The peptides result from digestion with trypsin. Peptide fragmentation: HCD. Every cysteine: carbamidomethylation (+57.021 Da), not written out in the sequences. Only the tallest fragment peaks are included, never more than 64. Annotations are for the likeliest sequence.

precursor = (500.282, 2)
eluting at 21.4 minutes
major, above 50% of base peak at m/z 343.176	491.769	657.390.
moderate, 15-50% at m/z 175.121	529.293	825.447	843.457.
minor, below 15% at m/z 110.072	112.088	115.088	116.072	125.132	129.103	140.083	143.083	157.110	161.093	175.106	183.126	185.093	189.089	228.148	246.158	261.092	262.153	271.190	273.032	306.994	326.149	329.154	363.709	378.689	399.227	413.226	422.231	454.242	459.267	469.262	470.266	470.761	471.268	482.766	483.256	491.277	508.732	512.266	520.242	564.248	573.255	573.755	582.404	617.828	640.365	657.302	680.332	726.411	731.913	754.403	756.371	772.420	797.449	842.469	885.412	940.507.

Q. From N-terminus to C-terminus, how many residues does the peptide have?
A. Peptide length = 8 residues.

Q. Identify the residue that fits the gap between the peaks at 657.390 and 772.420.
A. The peaks are 115.030 apart, matching aspartate (D) with residue mass 115.027.

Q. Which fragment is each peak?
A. y1 (175.121), y2 (246.158), y4 (529.293), y5 (657.390), y6 (772.420), y7 (843.457), y7++ (422.231), b2 (228.148), b3 (343.176), b4 (471.268), b6 (754.403), b7 (825.447), b7++ (413.226), y1-H2O (157.110), y4-NH3 (512.266), y5-NH3 (640.365), b3-NH3 (326.149), b4-NH3 (454.242), a6 (726.411), a7 (797.449), p-H2O++ (491.277), p-NH3++ (491.769), imm(R-NH3) (112.088)

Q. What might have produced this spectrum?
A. RADKPWAR
Confidence: secure, 99%